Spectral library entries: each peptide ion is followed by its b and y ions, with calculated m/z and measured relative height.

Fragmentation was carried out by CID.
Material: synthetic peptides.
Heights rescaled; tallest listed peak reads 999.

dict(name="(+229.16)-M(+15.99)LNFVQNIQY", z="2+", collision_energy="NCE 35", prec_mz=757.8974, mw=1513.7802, msms={
    1205.655: (999, "b8"),
    1092.571: (158, "b7"),
    978.528: (289, "b6"),
    911.462: (79, "y7"),
    850.469: (447, "b5"),
    764.394: (26, "y6"),
    751.401: (26, "b4"),
    665.325: (210, "y5"),
    537.267: (184, "y4"),
    490.290: (53, "b2"),
    423.224: (53, "y3"),
    310.140: (316, "y2")
})

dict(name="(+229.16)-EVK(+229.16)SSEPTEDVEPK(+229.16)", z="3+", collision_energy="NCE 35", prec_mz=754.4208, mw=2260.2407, msms={
    1560.816: (10, "b10"),
    1143.609: (160, "y8"),
    1118.646: (120, "b6"),
    1046.557: (10, "y7"),
    989.603: (40, "b5"),
    952.025: (110, "y13²⁺"),
    945.509: (90, "y6"),
    943.493: (110, "b13²⁺"),
    902.571: (100, "b4"),
    894.967: (759, "b12²⁺"),
    830.446: (290, "b11²⁺"),
    816.466: (140, "y5"),
    815.539: (40, "b3"),
    780.911: (999, "b10²⁺"),
    723.862: (539, "y11²⁺"),
    701.440: (310, "y4"),
    680.346: (20, "y10²⁺"),
    658.877: (110, "b8²⁺"),
    636.830: (50, "y9²⁺"),
    608.353: (40, "b7²⁺"),
    602.371: (110, "y3"),
    572.308: (60, "y8²⁺"),
    559.827: (440, "b6²⁺"),
    523.782: (10, "y7²⁺"),
    495.305: (100, "b5²⁺"),
    473.328: (709, "y2"),
    458.281: (100, "b2"),
    451.789: (30, "b4²⁺"),
    408.737: (10, "y5²⁺"),
    408.273: (30, "b3²⁺"),
    376.276: (240, "y1"),
    359.213: (50, "b1")
})

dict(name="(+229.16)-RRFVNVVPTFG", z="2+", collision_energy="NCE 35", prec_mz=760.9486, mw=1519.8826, msms={
    1135.626: (139, "y10"),
    1100.689: (291, "b7"),
    1001.621: (83, "b6"),
    979.525: (14, "y9"),
    902.552: (55, "b5"),
    788.509: (42, "b4"),
    733.388: (194, "y7"),
    723.433: (999, "b10²⁺"),
    689.441: (139, "b3"),
    649.898: (236, "b9²⁺"),
    619.345: (153, "y6"),
    599.375: (153, "b8²⁺"),
    568.317: (28, "y10²⁺"),
    550.848: (708, "b7²⁺"),
    542.372: (819, "b2"),
    520.277: (180, "y5"),
    501.314: (624, "b6²⁺"),
    451.780: (416, "b5²⁺"),
    421.208: (541, "y4"),
    386.271: (111, "b1"),
    324.155: (42, "y3"),
    223.108: (55, "y2")
})

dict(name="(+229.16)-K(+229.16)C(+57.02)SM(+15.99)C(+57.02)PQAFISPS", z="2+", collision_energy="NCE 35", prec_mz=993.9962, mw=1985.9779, msms={
    1784.890: (29, "b11"),
    1697.858: (29, "b10"),
    1437.705: (29, "b8"),
    1366.668: (29, "b7"),
    1141.557: (43, "b5"),
    941.475: (362, "b12²⁺"),
    892.949: (941, "b11²⁺"),
    849.432: (999, "b10²⁺"),
    846.436: (58, "y8"),
    834.491: (29, "b3"),
    792.891: (782, "b9²⁺"),
    747.459: (43, "b2"),
    719.356: (261, "b8²⁺"),
    683.838: (101, "b7²⁺"),
    587.428: (43, "b1")
})

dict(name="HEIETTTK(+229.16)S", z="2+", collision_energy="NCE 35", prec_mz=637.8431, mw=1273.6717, msms={
    1137.620: (70, "y8"),
    1008.577: (609, "y7"),
    895.493: (320, "y6"),
    812.378: (50, "b7"),
    766.451: (190, "y5"),
    711.331: (50, "b6"),
    665.403: (200, "y4"),
    610.283: (210, "b5"),
    585.322: (999, "b8²⁺"),
    569.314: (20, "y8²⁺"),
    564.355: (210, "y3"),
    509.235: (190, "b4"),
    463.308: (120, "y2"),
    448.250: (20, "y6²⁺"),
    380.193: (120, "b3"),
    333.205: (10, "y4²⁺"),
    305.645: (10, "b5²⁺"),
    267.109: (230, "b2")
})

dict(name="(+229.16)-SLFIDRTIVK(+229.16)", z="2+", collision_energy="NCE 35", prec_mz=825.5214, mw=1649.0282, msms={
    1333.840: (60, "y9"),
    1274.767: (270, "b9"),
    1220.756: (120, "y8"),
    1175.699: (90, "b8"),
    1073.688: (110, "y7"),
    1062.615: (40, "b7"),
    961.567: (110, "b6"),
    960.604: (70, "y6"),
    845.577: (889, "y5"),
    805.466: (999, "b5"),
    690.439: (140, "b4"),
    689.476: (190, "y4"),
    667.424: (50, "y9²⁺"),
    637.887: (90, "b9²⁺"),
    610.882: (30, "y8²⁺"),
    588.428: (90, "y3"),
    577.355: (170, "b3"),
    531.811: (20, "b7²⁺"),
    481.287: (30, "b6²⁺"),
    475.344: (140, "y2"),
    430.286: (150, "b2"),
    423.292: (330, "y5²⁺"),
    376.276: (310, "y1"),
    317.202: (100, "b1")
})

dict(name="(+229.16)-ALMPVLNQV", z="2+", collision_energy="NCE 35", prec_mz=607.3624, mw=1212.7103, msms={
    968.580: (326, "b7"),
    854.537: (869, "b6"),
    800.433: (43, "y7"),
    741.453: (999, "b5"),
    669.393: (478, "y6"),
    545.332: (869, "b3"),
    473.272: (261, "y4"),
    414.291: (87, "b2"),
    360.188: (217, "y3"),
    246.145: (87, "y2")
})

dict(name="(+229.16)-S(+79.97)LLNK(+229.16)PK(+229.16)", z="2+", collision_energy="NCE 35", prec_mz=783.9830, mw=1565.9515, msms={
    1191.690: (30, "b6"),
    1170.797: (160, "y6"),
    1094.638: (340, "b5"),
    1057.713: (120, "y5"),
    944.629: (190, "y4"),
    830.586: (140, "y3"),
    737.380: (569, "b4"),
    623.337: (180, "b3"),
    596.349: (160, "b6²⁺"),
    585.902: (190, "y6²⁺"),
    547.822: (30, "b5²⁺"),
    529.360: (20, "y5²⁺"),
    510.253: (10, "b2"),
    473.328: (999, "y2"),
    472.818: (70, "y4²⁺"),
    397.169: (80, "b1"),
    376.276: (360, "y1")
})